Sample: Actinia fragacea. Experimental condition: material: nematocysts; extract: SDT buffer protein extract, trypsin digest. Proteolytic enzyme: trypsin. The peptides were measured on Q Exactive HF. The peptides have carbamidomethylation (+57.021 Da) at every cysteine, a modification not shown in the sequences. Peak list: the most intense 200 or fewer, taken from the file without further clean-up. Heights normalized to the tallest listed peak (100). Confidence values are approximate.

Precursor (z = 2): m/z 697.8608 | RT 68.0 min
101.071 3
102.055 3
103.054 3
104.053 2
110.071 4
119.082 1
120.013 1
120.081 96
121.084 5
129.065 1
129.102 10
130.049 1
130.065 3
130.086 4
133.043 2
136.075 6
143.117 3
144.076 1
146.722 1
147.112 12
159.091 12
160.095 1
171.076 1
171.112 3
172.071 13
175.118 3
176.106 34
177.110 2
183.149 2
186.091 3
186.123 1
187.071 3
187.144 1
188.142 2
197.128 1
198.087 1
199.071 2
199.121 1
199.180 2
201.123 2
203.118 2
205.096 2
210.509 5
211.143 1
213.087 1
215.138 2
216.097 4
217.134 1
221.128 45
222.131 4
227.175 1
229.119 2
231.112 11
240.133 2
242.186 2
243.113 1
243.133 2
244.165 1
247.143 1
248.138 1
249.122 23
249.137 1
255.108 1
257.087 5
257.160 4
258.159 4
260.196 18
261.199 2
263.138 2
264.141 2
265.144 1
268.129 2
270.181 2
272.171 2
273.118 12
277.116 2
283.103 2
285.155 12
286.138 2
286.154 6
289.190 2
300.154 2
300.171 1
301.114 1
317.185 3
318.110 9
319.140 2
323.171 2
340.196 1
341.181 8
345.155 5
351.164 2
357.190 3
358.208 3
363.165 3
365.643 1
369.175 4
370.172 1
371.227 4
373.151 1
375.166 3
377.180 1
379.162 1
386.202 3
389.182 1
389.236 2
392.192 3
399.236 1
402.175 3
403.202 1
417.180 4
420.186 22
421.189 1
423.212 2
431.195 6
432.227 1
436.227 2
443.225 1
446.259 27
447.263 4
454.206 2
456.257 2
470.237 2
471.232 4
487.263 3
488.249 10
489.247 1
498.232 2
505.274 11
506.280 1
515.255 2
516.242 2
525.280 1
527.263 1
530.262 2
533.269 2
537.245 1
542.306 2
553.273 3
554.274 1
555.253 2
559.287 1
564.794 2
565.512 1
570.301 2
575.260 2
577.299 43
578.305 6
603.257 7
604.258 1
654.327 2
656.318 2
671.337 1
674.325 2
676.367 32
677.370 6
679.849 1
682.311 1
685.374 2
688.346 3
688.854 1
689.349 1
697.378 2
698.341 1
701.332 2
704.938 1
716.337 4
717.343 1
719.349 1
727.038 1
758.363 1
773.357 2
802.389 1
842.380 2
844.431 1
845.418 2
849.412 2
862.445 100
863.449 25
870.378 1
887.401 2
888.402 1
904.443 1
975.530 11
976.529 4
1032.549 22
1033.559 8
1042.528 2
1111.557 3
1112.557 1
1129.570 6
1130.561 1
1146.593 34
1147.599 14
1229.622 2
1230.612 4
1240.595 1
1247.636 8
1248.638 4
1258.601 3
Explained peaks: y1 +K = 147.112, y2 +L = 260.196, y3 +E = 389.236, y4 +G = 446.259, y5 +M = 577.299, y6 +V = 676.367, y7 +W = 862.445, y8 +I = 975.530, y9 +G = 1032.549, y10 +N = 1146.593, y11 +T = 1247.636, b2 +FT = 249.122, b3 +N = 363.165, b4 +G = 420.186, b5 +I = 533.269, b6 +W = 719.349, y1-H2O = 129.102, y1-NH3 = 130.086, y2-H2O = 242.186, y3-H2O = 371.227, y5-H2O = 559.287, y7-H2O = 844.431, y7-NH3 = 845.418, y7-NH3 2+ = 423.212, y10-NH3 = 1129.570, y10-H2O 2+ = 564.794, y11-H2O = 1229.622, b2-H2O = 231.112, b3-H2O = 345.155, b4-H2O = 402.175, b5-H2O = 515.255, b5-NH3 = 516.242, b6-H2O = 701.332, a2 = 221.128, a4 = 392.192, a5 = 505.274, int(GI-CO) = 143.117, int(NG-CO) = 144.076, int(GI) = 171.112, int(NG) = 172.071, int(GE) = 187.071, int(TN-H2O) = 198.087, int(EL-CO) = 215.138, int(TN) = 216.097, int(EL) = 243.133, int(TNG-H2O) = 255.108, int(WV-CO) = 258.159, int(TNG) = 273.118, int(NGI) = 285.155, int(WV) = 286.154, int(GEL) = 300.154, int(IW) = 300.171, int(MGE) = 318.110, int(GIW) = 357.190, int(TNGI) = 386.202, int(IWV) = 399.236, int(VMGE) = 417.180, int(MGEL) = 431.195, int(GIWV) = 456.257, int(NGIW) = 471.232, Imm-E = 102.055, Imm-M = 104.053, Imm-F = 120.081, Imm-W = 159.091, Imm-F 13C = 121.084, Imm-W 13C = 160.095, a2 13C = 222.131, y2 13C = 261.199, b4 13C = 421.189, y4 13C = 447.263, a5 13C = 506.280, y5 13C = 578.305, y6 13C = 677.370, y7 13C = 863.449, y8 13C = 976.529, y9 13C = 1033.559, y10 13C = 1147.599, y11 13C = 1248.638
Putative peptide: FTNGIWVMGELK
Probability: 0.99
Lower-ranked matches: none found
Chemical formula: C65H99N15O17S; Calculated monoisotopic mass: 1393.7064 Da; Precursor mass error: +0.5 ppm; Intensity explained: 74%; Backbone bonds with an ion: 11 of 11; Protein match: AP complex subunit beta (LOC116292641, A0A6P8HJ22); Location: 895-906